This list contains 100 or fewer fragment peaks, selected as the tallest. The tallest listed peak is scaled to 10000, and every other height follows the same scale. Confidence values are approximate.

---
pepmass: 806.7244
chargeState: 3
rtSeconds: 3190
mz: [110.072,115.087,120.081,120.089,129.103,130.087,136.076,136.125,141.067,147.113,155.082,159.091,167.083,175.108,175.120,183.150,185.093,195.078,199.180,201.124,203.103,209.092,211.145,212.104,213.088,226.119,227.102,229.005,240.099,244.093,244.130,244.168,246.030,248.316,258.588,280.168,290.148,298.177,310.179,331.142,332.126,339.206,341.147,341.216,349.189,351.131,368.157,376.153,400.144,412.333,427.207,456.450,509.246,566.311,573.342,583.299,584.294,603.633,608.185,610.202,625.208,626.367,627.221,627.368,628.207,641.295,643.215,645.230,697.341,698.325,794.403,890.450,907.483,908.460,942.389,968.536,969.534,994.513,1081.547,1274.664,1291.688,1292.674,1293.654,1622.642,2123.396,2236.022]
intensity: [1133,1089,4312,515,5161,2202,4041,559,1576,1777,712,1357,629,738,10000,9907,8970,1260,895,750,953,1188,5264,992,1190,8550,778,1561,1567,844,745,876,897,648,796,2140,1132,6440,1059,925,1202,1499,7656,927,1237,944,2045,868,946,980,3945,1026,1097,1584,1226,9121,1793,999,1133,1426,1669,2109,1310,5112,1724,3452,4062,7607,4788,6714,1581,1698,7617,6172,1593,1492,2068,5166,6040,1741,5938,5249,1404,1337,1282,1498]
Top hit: [+43.0058]-TLPQDC[+57.0215]SNPAPLSSPLNGVHDR
Estimated confidence: 0.90
Next best: none close
Error: +5.0 ppm | Intensity explained: 34% | Neutral mass: 2417.151 Da | Order taken from the database: T1-A10, P11-L12, P15-L16, G18-V19
Annotation: 175.120 y1, 290.148 y2, 427.207 y3, 583.299 y5, 697.341 y6, 907.483 y8, 994.513 y9, 1081.547 y10, 1291.688 y12, 509.246 y4-NH3, 890.450 y8-NH3, 1274.664 y12-NH3, 280.168 PLS-H2O internal, 298.177 PLS internal, 339.206 LPQ internal, 341.147 PQD internal, 110.072 imm. H

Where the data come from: Sampled organism(s): Homo sapiens. Fragmentation = HCD.